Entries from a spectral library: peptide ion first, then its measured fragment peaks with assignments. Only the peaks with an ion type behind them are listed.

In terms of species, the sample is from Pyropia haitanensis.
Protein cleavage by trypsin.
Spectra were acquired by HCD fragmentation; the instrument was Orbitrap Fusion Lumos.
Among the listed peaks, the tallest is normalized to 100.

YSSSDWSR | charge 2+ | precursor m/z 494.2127
* 136.075 -> 100 = immonium Y
* 175.118 -> 83 = y1
* 223.108 -> 38 = a2
* 251.102 -> 15 = b2
* 448.239 -> 23 = y3
* 563.260 -> 14 = y4
* 650.297 -> 18 = y5
* 737.327 -> 64 = y6
* 824.361 -> 72 = y7
Confidence: firm

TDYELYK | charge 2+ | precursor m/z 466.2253
* 129.101 -> 27 = y1-H2O
* 130.085 -> 19 = y1-NH3
* 136.074 -> 72 = immonium Y
* 147.112 -> 42 = y1
* 189.086 -> 68 = a2
* 217.080 -> 54 = b2
* 243.134 -> 12 = int(EL)
* 251.103 -> 29 = int(DY-CO)
* 265.117 -> 15 = int(YE-CO)
* 279.097 -> 19 = int(DY)
* 292.166 -> 13 = y2-H2O
* 293.112 -> 55 = int(YE)
* 310.174 -> 90 = y2
* 362.132 -> 9 = b3-H2O
* 406.196 -> 45 = int(YEL)
* 408.141 -> 49 = int(DYE)
* 423.258 -> 52 = y3
* 521.225 -> 22 = int(DYEL)
* 534.296 -> 21 = y4-H2O
* 552.305 -> 43 = y4
* 715.364 -> 100 = y5
* 830.392 -> 64 = y6
Confidence: firm

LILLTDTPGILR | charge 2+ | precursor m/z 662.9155
* 175.119 -> 20 = y1
* 199.181 -> 79 = a2
* 227.176 -> 69 = b2
* 288.204 -> 14 = y2
* 340.262 -> 29 = b3
* 555.363 -> 21 = y5
* 656.410 -> 49 = y6
* 771.442 -> 38 = y7
* 854.469 -> 9 = y8-H2O
* 872.489 -> 100 = y8
* 985.571 -> 57 = y9
* 1098.657 -> 74 = y10
Confidence: firm

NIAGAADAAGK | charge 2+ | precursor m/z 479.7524
* 129.103 -> 2 = y1-H2O
* 147.114 -> 2 = y1
* 186.125 -> 1 = y2-H2O
* 200.140 -> 100 = a2
* 204.135 -> 7 = y2
* 211.109 -> 2 = b2-NH3
* 228.136 -> 20 = b2
* 258.111 -> 3 = int(AAD)
* 271.142 -> 2 = int(AGAA)
* 275.173 -> 11 = y3
* 282.147 -> 2 = b3-NH3
* 299.173 -> 6 = b3
* 315.133 -> 4 = int(GAAD)
* 329.148 -> 2 = int(AADA)
* 346.211 -> 13 = y4
* 461.239 -> 6 = y5
* 532.276 -> 6 = y6
* 603.310 -> 3 = y7
* 660.336 -> 18 = y8
* 713.364 -> 2 = y9-H2O
* 731.374 -> 43 = y9
Confidence: firm

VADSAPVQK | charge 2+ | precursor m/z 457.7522
* 129.102 -> 4 = y1-H2O
* 143.118 -> 65 = a2
* 147.113 -> 5 = y1
* 159.077 -> 2 = int(SA)
* 169.134 -> 7 = int(PV-CO)
* 171.113 -> 40 = b2
* 187.072 -> 3 = int(AD)
* 197.129 -> 8 = int(PV)
* 203.066 -> 3 = int(DS)
* 256.094 -> 9 = int(ADS-H2O)
* 257.161 -> 12 = y2-H2O
* 258.146 -> 19 = a3
* 274.104 -> 5 = int(ADS)
* 275.173 -> 23 = y2
* 286.141 -> 8 = b3
* 325.189 -> 27 = int(PVQ)
* 345.144 -> 3 = int(ADSA)
* 371.156 -> 6 = int(DSAP)
* 374.241 -> 4 = y3
* 396.226 -> 3 = int(APVQ)
* 453.285 -> 4 = y4-H2O
* 454.270 -> 7 = y4-NH3
* 471.294 -> 100 = y4
* 542.330 -> 16 = y5
* 629.364 -> 33 = y6
* 726.381 -> 6 = y7-H2O
* 727.368 -> 5 = y7-NH3
* 744.391 -> 77 = y7
* 797.412 -> 5 = y8-H2O
* 815.429 -> 57 = y8
Confidence: firm

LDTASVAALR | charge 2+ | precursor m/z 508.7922
* 175.117 -> 59 = y1
* 201.124 -> 25 = a2
* 229.118 -> 37 = b2
* 430.276 -> 43 = y4
* 529.353 -> 29 = y5
* 616.371 -> 100 = y6
* 687.407 -> 42 = y7
* 788.458 -> 81 = y8
* 885.475 -> 27 = y9-H2O
* 903.483 -> 58 = y9
Confidence: firm